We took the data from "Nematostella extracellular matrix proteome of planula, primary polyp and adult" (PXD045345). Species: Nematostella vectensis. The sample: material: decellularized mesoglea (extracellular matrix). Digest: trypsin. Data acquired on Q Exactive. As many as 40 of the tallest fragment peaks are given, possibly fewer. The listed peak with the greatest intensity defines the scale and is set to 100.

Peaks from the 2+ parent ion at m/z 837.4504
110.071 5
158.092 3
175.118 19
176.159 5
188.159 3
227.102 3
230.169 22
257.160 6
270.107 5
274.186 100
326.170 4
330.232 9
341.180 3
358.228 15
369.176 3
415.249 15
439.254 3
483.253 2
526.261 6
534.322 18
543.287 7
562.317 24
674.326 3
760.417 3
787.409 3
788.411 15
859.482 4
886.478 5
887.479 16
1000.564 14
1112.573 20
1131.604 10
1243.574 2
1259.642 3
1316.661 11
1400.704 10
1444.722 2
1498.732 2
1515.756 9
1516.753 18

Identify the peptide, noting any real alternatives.
[+229.1629]-QGFPEVIMPGDVR, probability 0.99

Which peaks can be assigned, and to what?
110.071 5 unassigned
158.092 3 y1-17
175.118 19 y1
176.159 5 unassigned
188.159 3 unassigned
227.102 3 internal PE
230.169 22 whole tag
257.160 6 y2-17
270.107 5 internal PGD
274.186 100 y2
326.170 4 internal PEV
330.232 9 a1
341.180 3 unassigned
358.228 15 b1
369.176 3 internal PGDV
415.249 15 b2
439.254 3 internal PEVI
483.253 2 unassigned
526.261 6 y5-17
534.322 18 a3
543.287 7 y5
562.317 24 b3
674.326 3 y6
760.417 3 a5
787.409 3 y7
788.411 15 b5
859.482 4 a6
886.478 5 y8
887.479 16 b6
1000.564 14 b7
1112.573 20 y10
1131.604 10 b8
1243.574 2 unassigned
1259.642 3 y11
1316.661 11 y12
1400.704 10 b11
1444.722 2 unassigned
1498.732 2 unassigned
1515.756 9 unassigned
1516.753 18 unassigned

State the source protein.
Dedicator of cytokinesis 1 (NEMVEDRAFT_v1g159083, A7RIE1), residues 411 to 423.